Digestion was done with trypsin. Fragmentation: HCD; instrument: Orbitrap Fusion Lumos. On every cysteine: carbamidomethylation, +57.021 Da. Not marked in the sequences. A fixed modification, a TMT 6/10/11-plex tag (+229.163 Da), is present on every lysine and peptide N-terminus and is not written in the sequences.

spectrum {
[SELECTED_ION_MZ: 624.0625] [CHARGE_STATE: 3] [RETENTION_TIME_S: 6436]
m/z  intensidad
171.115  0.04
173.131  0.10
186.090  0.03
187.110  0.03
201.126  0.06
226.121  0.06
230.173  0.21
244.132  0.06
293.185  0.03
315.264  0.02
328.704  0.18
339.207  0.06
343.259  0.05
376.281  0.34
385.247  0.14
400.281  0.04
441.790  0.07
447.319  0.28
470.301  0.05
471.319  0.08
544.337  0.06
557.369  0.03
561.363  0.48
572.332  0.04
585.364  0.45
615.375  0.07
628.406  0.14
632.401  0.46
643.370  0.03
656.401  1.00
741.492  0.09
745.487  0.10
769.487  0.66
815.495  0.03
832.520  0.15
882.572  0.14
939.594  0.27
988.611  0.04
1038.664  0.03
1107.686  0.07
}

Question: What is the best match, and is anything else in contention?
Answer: LGANAILGVSLANAK
Reliability: 99%

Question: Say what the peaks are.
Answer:
  171.115 internal LG
  173.131 internal SL-CO
  186.090 internal AN
  187.110 internal VS
  201.126 internal SL
  226.121 internal GVS-H2O
  230.173 cleaved tag
  244.132 internal GVS
  315.264 a1
  343.259 b1
  376.281 y1
  400.281 b2
  447.319 y2
  471.319 b3
  544.337 y3-NH3
  557.369 a4
  561.363 y3
  585.364 b4
  615.375 y4-NH3
  628.406 a5
  632.401 y4
  656.401 b5
  741.492 a6
  745.487 y5
  769.487 b6
  815.495 y6-NH3
  832.520 y6
  882.572 b7
  939.594 b8
  988.611 y8
  1038.664 b9
  1107.686 b10-H2O

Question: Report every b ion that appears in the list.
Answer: b1, b2, b3, b4, b5, b6, b7, b8 and b9.

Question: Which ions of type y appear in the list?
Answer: y1, y2, y3, y4, y5, y6 and y8.